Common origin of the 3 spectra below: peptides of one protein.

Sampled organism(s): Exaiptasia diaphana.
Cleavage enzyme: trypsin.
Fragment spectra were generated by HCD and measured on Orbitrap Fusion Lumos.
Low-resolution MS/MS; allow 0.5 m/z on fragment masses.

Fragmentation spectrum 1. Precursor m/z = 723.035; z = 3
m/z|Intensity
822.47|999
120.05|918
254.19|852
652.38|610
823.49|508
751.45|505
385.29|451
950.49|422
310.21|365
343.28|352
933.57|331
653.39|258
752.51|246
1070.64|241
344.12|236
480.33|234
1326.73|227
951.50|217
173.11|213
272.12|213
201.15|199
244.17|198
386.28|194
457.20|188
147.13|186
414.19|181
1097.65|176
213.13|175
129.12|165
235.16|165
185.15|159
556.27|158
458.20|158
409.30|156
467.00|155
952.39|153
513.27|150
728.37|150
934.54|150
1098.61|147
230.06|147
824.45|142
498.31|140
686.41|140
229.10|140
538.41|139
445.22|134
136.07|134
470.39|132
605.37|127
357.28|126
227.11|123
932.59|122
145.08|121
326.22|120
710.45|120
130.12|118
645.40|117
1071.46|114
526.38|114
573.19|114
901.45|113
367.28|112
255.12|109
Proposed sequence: ATVLLDDINDFQAVNEVYK
Reliability: 0.99
Alternative assignments: none close
Ions assigned: y1 at 147.13; y2 at 310.21; y3 at 409.30; y4 at 538.41; y5 at 652.38; y6 at 751.45; y7 at 822.47; y8 at 950.49; y9 at 1097.65; y11 at 1326.73; b2 at 173.11; b3 at 272.12; b4 at 385.29; b5 at 498.31; b7 at 728.37; b10 at 1070.64; y1-18 at 129.12; b3-18 at 254.19; b4-18 at 367.28; b5-18 at 480.33; b7-18 at 710.45; a2 at 145.08; a3 at 244.17; a4 at 357.28; a5 at 470.39; immonium F at 120.05; immonium Y at 136.07; y5 iso1 at 653.39; y6 iso1 at 752.51; y7 iso1 at 823.49; y8 iso1 at 951.50; b10 iso1 at 1071.46; y9 iso1 at 1098.61

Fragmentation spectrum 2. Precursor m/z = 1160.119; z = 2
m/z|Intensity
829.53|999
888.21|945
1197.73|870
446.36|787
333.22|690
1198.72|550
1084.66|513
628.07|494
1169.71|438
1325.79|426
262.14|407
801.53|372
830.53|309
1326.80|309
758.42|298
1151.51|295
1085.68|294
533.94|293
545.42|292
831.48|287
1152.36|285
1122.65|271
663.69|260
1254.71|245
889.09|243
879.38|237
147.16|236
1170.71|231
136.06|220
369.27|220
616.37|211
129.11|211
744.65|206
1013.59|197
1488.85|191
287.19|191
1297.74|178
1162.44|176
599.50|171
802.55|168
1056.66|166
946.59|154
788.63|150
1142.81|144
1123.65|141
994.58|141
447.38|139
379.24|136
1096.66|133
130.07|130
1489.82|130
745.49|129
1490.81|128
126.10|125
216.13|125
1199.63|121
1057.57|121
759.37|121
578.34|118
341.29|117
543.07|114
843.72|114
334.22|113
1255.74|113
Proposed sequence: RIVSTSNAPSAIGAYSQAVIADK
Reliability: 0.99
Alternative assignments: none close
Ions assigned: y1 at 147.16; y2 at 262.14; y3 at 333.22; y4 at 446.36; y5 at 545.42; y6 at 616.37; y8 at 831.48; y9 at 994.58; y11 at 1122.65; y15 at 1490.81; b3 at 369.27; b7 at 758.42; b8 at 829.53; b10 at 1013.59; b11 at 1084.66; b11^2 at 543.07; b12 at 1197.73; b13 at 1254.71; b13^2 at 628.07; b14 at 1325.79; b15 at 1488.85; b16^2 at 788.63; b18^2 at 888.21; a3 at 341.29; a8 at 801.53; a11 at 1056.66; a14 at 1297.74; a1 or y1-18 at 129.11; b12^2 or y6-17 at 599.50; precursor-18^2 at 1151.51; immonium Y at 136.06; y4 iso1 at 447.38; b7 iso1 at 759.37; b8 iso1 at 830.53; b11 iso1 at 1085.68; y11 iso1 at 1123.65; b12 iso1 at 1198.72; b13 iso1 at 1255.74; b14 iso1 at 1326.80; b15 iso1 at 1489.82

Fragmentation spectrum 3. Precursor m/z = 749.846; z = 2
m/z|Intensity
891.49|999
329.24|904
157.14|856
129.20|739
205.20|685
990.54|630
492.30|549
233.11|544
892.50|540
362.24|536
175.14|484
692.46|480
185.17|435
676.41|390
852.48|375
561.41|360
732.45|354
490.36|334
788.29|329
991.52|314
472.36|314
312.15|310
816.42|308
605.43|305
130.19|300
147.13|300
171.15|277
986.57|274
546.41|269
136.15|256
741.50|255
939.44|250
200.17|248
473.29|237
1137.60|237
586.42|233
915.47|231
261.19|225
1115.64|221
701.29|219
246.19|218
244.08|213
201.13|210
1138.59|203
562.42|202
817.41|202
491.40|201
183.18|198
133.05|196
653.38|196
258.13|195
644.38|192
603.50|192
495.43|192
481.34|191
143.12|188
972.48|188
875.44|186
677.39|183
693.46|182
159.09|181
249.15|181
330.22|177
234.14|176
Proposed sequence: TMEFVSQDAGGQTK
Reliability: 0.99
Alternative assignments: none close
Ions assigned: y1 at 147.13; y5 at 490.36; y6 at 561.41; y7 at 676.41; y9 at 891.49; y10 at 990.54; y11 at 1137.60; b2 at 233.11; b3 at 362.24; y1-18 at 129.20; a2 at 205.20; a4 at 481.34; y9 iso1 at 892.50; y10 iso1 at 991.52; y11 iso1 at 1138.59

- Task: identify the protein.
  Uncharacterized protein (A0A913WT82).

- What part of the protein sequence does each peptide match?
  RIVSTSNAPSAIGAYSQAVIADK (14-36), TMEFVSQDAGGQTK (50-63), ATVLLDDINDFQAVNEVYK (86-104).

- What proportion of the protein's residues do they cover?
  39%, that is 56 of 142 residues.